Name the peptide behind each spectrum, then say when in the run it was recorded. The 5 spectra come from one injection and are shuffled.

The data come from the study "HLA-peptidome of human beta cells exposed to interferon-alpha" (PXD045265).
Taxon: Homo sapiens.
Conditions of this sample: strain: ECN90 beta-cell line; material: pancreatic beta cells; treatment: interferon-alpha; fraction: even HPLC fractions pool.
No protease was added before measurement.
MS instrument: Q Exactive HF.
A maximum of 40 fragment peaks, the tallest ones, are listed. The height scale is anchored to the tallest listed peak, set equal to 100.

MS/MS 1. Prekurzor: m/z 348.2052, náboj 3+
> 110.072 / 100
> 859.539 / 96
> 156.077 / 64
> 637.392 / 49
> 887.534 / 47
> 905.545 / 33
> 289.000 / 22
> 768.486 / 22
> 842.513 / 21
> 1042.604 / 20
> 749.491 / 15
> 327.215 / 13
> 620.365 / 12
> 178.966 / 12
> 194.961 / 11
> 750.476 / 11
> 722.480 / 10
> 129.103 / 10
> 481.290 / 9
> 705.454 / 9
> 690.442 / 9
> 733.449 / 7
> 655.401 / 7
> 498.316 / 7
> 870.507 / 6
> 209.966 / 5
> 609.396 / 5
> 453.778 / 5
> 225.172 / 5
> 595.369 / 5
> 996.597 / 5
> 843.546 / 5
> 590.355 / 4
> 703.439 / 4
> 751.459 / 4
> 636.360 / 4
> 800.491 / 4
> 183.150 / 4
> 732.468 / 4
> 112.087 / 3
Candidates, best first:
1) RLGPGRIHH	very high, 99%
Annotated peaks:
ion	m/z
imm H	110.072
imm R-NH3	112.087
y1	156.077
b3	327.215
b5	481.290
a6	609.396
b6-NH3	620.365
b6	637.392
a7	722.480
b7-H2O	732.468
b7-NH3	733.449
b7	750.476
a8	859.539
b8-NH3	870.507
b8	887.534
prec	1042.604
RT (min): 23.8

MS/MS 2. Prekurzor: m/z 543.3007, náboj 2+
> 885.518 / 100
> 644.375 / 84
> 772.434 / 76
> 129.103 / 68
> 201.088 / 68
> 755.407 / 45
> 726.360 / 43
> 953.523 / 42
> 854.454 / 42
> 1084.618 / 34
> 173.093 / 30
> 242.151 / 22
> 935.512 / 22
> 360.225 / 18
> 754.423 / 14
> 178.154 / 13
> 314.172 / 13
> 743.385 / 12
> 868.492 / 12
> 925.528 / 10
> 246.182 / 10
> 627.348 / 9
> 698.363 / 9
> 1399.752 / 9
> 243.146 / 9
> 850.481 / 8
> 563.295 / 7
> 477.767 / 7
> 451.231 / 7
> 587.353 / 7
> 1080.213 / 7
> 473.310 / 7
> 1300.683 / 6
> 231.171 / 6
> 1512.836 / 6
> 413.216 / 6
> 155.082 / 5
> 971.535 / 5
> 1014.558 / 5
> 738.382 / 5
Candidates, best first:
1) AEIQGNINKV	very high, 99%
Annotated peaks:
ion	m/z
a2	173.093
b2	201.088
int(IQ)	242.151
int(NK)	243.146
y2	246.182
b3	314.172
y3	360.225
int(IQGN)	413.216
y4	473.310
y5	587.353
y6-NH3	627.348
y6	644.375
y7-NH3	755.407
y7	772.434
y8-NH3	868.492
y8	885.518
y9	1014.558
RT (min): 39.2

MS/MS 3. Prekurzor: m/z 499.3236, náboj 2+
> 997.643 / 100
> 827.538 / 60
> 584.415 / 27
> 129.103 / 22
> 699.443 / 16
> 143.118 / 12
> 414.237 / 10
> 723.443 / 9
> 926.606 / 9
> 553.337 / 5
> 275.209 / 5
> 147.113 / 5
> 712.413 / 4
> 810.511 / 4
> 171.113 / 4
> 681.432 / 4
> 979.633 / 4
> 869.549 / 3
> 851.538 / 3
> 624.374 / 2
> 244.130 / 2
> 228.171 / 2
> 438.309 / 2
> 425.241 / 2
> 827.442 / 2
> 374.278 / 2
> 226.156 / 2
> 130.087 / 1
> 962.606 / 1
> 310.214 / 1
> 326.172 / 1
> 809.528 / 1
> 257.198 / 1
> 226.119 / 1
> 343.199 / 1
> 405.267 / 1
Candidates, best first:
1) AVKDPLVKK	very high, 99%
Annotated peaks:
ion	m/z
y1-H2O	129.103
y1-NH3	130.087
a2	143.118
y1	147.113
b2	171.113
int(VK)	228.171
int(KD)	244.130
y2-H2O	257.198
y2	275.209
int(PLV)	310.214
int(DPL)	326.172
int(VKD)	343.199
y3	374.278
y7-H2O^2	405.267
b4	414.237
int(DPLV)	425.241
int(PLVK)	438.309
y5	584.415
b6	624.374
y6-H2O	681.432
y6	699.443
b7	723.443
y7-H2O	809.528
y7-NH3	810.511
y7	827.538
b8	851.538
y8	926.606
prec	997.643
RT (min): 26.3

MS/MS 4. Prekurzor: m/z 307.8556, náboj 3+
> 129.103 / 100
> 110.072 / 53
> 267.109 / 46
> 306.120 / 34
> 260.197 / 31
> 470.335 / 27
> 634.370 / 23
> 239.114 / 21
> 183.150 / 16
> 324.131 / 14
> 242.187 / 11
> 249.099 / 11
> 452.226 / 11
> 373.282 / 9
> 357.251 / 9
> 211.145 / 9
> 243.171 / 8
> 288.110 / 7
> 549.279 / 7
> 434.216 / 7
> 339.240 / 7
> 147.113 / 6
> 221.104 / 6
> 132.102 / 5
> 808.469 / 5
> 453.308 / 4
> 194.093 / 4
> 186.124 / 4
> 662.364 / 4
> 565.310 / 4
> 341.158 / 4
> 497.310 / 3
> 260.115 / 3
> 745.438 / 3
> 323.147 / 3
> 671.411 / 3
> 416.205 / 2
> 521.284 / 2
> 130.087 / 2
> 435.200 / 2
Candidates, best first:
1) HEGKPLKL	very high, 99%
Annotated peaks:
ion	m/z
imm H	110.072
y1	132.102
int(PL-CO)	183.150
int(GK)	186.124
int(PL)	211.145
a2	239.114
y2-H2O	242.187
y2-NH3	243.171
b2-H2O	249.099
y2	260.197
b2	267.109
b3-H2O	306.120
b3	324.131
int(KPL)	339.240
y3	373.282
b4-H2O	434.216
b4-NH3	435.200
b4	452.226
y4-NH3	453.308
y4	470.335
a5	521.284
b5	549.279
a6	634.370
b6	662.364
RT (min): 27.0

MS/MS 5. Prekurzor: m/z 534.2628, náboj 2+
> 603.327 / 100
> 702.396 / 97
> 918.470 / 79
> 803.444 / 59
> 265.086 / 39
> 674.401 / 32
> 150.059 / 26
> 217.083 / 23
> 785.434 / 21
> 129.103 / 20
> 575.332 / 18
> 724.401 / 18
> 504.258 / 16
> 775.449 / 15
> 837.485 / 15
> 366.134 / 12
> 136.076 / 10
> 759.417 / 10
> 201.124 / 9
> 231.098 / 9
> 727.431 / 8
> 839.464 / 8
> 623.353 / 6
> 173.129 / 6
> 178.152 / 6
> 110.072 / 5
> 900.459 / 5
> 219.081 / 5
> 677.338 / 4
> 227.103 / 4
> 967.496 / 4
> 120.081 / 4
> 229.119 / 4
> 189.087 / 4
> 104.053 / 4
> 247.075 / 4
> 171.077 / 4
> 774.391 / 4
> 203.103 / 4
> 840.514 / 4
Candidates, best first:
1) REFAVVTDM	very high, 99%
Annotated peaks:
ion	m/z
imm M	104.053
imm F	120.081
y1	150.059
int(VT-CO)	173.129
int(TD-CO)	189.087
int(VT)	201.124
int(TD)	217.083
y2-H2O	247.075
y2	265.086
y3	366.134
b4	504.258
a5	575.332
b5	603.327
a6	674.401
b6	702.396
a7	775.449
b7-H2O	785.434
b7	803.444
b8-H2O	900.459
b8	918.470
RT (min): 57.2